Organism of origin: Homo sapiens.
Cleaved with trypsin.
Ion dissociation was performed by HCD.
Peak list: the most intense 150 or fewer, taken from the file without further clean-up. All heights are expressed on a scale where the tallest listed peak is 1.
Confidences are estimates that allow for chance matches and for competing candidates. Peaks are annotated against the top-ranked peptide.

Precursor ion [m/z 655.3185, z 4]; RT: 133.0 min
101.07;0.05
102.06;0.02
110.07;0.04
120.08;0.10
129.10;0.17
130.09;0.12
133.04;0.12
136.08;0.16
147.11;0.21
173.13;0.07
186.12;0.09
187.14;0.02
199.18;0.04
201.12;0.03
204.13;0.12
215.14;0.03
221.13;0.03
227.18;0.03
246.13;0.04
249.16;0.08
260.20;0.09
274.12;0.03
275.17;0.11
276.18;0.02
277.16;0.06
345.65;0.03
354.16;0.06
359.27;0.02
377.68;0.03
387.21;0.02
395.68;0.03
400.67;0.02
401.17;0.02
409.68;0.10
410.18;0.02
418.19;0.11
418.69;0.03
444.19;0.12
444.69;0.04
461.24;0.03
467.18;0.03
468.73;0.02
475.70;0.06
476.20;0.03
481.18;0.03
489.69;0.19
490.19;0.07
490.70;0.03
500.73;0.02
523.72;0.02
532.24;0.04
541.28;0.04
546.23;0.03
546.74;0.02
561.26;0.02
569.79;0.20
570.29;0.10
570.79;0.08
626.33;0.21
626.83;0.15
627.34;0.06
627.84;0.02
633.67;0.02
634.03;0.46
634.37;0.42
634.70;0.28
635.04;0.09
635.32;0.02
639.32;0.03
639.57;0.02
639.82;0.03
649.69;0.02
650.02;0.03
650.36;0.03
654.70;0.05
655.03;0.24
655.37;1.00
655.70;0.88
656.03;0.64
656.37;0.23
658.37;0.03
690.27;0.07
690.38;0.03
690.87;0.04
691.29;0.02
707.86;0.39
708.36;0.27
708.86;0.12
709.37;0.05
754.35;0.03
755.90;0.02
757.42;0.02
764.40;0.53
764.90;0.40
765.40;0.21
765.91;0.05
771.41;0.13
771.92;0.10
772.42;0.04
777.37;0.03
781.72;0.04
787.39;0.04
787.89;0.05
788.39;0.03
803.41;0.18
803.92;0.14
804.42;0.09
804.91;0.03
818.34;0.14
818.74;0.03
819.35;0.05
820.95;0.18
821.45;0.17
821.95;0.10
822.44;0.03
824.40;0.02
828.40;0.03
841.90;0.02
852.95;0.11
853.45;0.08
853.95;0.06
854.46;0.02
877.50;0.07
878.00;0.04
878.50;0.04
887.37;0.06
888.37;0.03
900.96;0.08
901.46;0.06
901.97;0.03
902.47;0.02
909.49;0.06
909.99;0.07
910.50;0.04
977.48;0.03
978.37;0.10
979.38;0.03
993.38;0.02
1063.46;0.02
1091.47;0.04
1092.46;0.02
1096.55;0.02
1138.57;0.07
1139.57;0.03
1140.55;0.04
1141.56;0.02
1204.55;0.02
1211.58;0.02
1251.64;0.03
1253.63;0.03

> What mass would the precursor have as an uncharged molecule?
That works out to 2617.245 Da: (m/z − 1.00728) × 4.

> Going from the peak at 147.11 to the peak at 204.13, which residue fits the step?
Gap 57.02: glycine (G), residue mass 57.02.

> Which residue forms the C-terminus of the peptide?
That is lysine (K).

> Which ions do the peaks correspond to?
y1 +K	147.11
y2 +G	204.13
y3 +A	275.17
y5 +GE	461.24
y10++	541.28
y11 +G	1138.57
y11++	569.79
y12 +L	1251.64
y12++	626.33
y13++ +Y	707.86
y14++ +L	764.40
y15++ +I	820.95
y16++ +C[Carbamidomethyl]	900.96
y20+++	781.72
b5++	345.65
b6 +Q	818.34
b6++	409.68
b7 +C[Carbamidomethyl]	978.37
b7++	489.69
b8 +I	1091.47
b8++	546.23
b9 +L	1204.55
y1-H2O	129.10
y1-NH3	130.09
y2-H2O	186.12
b6-CH4SO	754.35
b6-H2O++	400.67
b6-NH3++	401.17
b7-NH3++	481.18
b9-CH4SO	1140.55
p-CH4SO++++	639.32
int IL-CO	199.18
int IL	227.18
int C[Carbamidomethyl]I-CO	246.13
int LY-CO	249.16
int C[Carbamidomethyl]I	274.12
int LY	277.16
int C[Carbamidomethyl]IL	387.21
Imm-Q	101.07
Imm-E	102.06
Imm-F	120.08
Imm-C(cam)	133.04
Imm-Y	136.08
y3 isotope	276.18
b6++ isotope	410.18
b7++ isotope	490.19
b7++ 2nd isotope	490.70
b8++ isotope	546.74
y11++ isotope	570.29
y11++ 2nd isotope	570.79
y12++ isotope	626.83
y12++ 2nd isotope	627.34
y12++ 3rd isotope	627.84
p-CH4SO++++ isotope	639.57
p-CH4SO++++ 2nd isotope	639.82
y13++ isotope	708.36
y13++ 2nd isotope	708.86
y13++ 3rd isotope	709.37
y14++ isotope	764.90
y14++ 2nd isotope	765.40
y14++ 3rd isotope	765.91
b6 isotope	819.35
y15++ isotope	821.45
y15++ 2nd isotope	821.95
y15++ 3rd isotope	822.44
y16++ isotope	901.46
y16++ 2nd isotope	901.97
y16++ 3rd isotope	902.47
b8 isotope	1092.46
y11 isotope	1139.57
b9-CH4SO isotope	1141.56

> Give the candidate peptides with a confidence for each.
M[Oxidation]QREEQC[Carbamidomethyl]ILYLGPRYGFGEAGK
How sure: near certain